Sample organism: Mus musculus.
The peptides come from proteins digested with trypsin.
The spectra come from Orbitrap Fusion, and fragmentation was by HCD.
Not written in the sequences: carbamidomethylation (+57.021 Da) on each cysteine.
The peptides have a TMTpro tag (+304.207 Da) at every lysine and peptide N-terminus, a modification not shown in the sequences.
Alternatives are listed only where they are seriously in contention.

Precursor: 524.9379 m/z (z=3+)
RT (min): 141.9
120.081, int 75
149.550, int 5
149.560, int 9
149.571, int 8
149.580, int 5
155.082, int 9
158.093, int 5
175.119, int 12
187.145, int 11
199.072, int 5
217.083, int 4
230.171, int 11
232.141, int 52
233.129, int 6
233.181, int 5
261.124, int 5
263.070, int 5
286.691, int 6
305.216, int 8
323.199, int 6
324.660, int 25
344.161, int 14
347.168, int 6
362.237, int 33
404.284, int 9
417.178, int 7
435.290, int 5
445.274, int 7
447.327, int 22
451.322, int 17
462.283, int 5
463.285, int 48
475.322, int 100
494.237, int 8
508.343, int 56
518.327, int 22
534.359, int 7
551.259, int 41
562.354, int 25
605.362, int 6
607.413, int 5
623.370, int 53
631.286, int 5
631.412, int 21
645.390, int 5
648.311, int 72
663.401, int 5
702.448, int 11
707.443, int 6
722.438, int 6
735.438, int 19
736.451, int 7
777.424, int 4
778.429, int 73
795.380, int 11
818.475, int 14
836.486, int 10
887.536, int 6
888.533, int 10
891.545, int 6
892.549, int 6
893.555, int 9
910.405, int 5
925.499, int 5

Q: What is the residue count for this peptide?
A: Its length is 12 residues.

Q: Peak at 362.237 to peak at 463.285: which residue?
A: A gap of 101.048 fits threonine (T), residue mass 101.048.

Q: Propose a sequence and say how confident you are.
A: {"GTVTDFPGFDGR": "firm, 99%"}

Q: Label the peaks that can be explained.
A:
| m/z | ion |
|---|---|
| 175.119 | y1 |
| 232.141 | y2 |
| 347.168 | y3 |
| 494.237 | y4 |
| 551.259 | y5 |
| 648.311 | y6 |
| 324.660 | y6++ |
| 795.380 | y7 |
| 910.405 | y8 |
| 362.237 | b1 |
| 463.285 | b2 |
| 562.354 | b3 |
| 663.401 | b4 |
| 778.429 | b5 |
| 925.499 | b6 |
| 158.093 | y1-NH3 |
| 631.286 | y6-NH3 |
| 445.274 | b2-H2O |
| 645.390 | b4-H2O |
| 435.290 | a2 |
| 534.359 | a3 |
| 155.082 | internal-PG |
| 199.072 | internal-TD-H2O |
| 217.083 | internal-TD |
| 417.178 | internal-DFPG |
| 120.081 | immonium F |
| 305.216 | tag ion |
Apparently also in the isolation window: VNLAM[Oxidation]DVGK (3+, m/z 524.31): y1 451.322, y2 508.343, b2 518.327, y3 607.413, b3 631.412, b4 702.448, y4 722.438